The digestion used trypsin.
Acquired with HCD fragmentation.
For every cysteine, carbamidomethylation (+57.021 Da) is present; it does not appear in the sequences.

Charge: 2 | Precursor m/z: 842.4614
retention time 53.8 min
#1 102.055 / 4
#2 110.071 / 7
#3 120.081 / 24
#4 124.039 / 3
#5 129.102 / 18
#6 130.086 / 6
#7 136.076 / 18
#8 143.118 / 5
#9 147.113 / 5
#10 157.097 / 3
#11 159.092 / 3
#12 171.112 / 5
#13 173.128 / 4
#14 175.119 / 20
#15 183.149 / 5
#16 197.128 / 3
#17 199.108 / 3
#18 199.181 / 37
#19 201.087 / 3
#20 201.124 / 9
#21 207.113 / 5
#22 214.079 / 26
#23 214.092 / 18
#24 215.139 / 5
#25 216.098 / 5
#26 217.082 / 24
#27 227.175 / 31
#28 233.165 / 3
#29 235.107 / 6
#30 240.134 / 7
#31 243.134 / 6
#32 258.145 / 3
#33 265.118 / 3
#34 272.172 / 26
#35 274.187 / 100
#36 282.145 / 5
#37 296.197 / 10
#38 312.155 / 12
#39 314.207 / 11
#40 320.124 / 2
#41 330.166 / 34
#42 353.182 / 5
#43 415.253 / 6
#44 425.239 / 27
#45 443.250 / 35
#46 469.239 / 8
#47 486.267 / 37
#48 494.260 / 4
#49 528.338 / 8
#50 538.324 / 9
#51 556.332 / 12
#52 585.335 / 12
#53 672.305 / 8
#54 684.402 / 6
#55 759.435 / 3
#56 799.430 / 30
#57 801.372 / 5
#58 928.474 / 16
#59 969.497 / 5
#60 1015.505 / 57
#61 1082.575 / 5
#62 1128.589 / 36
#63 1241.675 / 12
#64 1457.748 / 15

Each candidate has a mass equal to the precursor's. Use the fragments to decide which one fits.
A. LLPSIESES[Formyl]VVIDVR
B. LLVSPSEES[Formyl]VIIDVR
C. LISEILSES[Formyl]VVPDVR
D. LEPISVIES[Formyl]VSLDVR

C

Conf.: 90%
Assignments: 175.119 y1, 274.187 y2, 486.267 y4, 585.335 y5, 684.402 y6, 799.430 y7, 928.474 y8, 1015.505 y9, 1128.589 y10, 1241.675 y11, 1457.748 y13, 227.175 b2, 314.207 b3, 443.250 b4, 556.332 b5, 469.239 y4-NH3, 296.197 b3-H2O, 425.239 b4-H2O, 538.324 b5-H2O, 199.181 a2, 415.253 a4, 528.338 a5, 173.128 int(IS-CO), 197.128 int(VP), 201.124 int(IS), 215.139 int(EI-CO), 217.082 int(SE), 243.134 int(EI), 312.155 int(VPD), 330.166 int(ISE), 102.055 Imm-E